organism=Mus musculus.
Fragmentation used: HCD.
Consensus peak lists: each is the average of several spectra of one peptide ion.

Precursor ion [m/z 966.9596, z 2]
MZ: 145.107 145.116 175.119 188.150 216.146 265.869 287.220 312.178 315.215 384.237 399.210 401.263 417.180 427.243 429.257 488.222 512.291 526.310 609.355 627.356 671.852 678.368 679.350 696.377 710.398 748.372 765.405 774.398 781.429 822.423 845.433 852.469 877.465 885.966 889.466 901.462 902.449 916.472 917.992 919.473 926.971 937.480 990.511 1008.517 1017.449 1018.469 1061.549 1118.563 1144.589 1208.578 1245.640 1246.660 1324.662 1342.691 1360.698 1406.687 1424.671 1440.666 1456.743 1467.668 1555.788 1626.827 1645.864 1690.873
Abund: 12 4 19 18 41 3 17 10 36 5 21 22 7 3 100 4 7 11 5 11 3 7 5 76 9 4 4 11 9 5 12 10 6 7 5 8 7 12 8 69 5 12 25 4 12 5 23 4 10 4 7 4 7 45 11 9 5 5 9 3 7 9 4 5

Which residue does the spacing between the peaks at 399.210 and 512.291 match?
gap=113.081; residue=leucine or isoleucine (L/I); residue mass=113.084

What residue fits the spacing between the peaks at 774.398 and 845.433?
The residue matching the gap of 71.035 is alanine (A), residue mass 71.037.

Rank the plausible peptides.
[+144.1021]-AVNPTM[+15.9949]AAPGS[+79.9663]PSLSHR 0.99

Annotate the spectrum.
429.26 is b(3)+, 696.38 is y(6)+, 919.47 is y(9)-H3PO4+, 216.15 is b(1)+, 315.22 is b(2)+, 990.51 is y(10)-H3PO4+, 1061.55 is y(11)-H3PO4+, 401.26 is a(3)+, 399.21 is y(3)+, 175.12 is y(1)+, 188.15 is a(1)+, 287.22 is a(2)+, 916.47 is b(8)+, 1017.45 is y(9)+, 145.11 is tag ion, 845.43 is b(7)+, 526.31 is b(4)+, 627.36 is b(5)+, 774.40 is b(6)+, 852.47 is b(8)-CH4SO+, 312.18 is y(2)+, 1406.69 is y(14)-H3PO4+, 781.43 is b(7)-CH4SO+, 710.40 is b(6)-CH4SO+, 678.37 is y(6)-H2O+, 512.29 is y(4)+, 417.18 is internal PTM[+15.9949]A, 822.42 is y(8)-H3PO4+, 679.35 is y(6)-NH3+, 1440.67 is y(14)-CH4SO+, 1018.47 is y(9)+ iso1, 488.22 is internal PTM[+15.9949]AA, 765.41 is y(7)-H3PO4+, 1208.58 is y(12)-H3PO4+

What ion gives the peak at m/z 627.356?
For m/z 627.356, the assignment is b(5)+: the first 5 residues (AVNPT), charge 1+.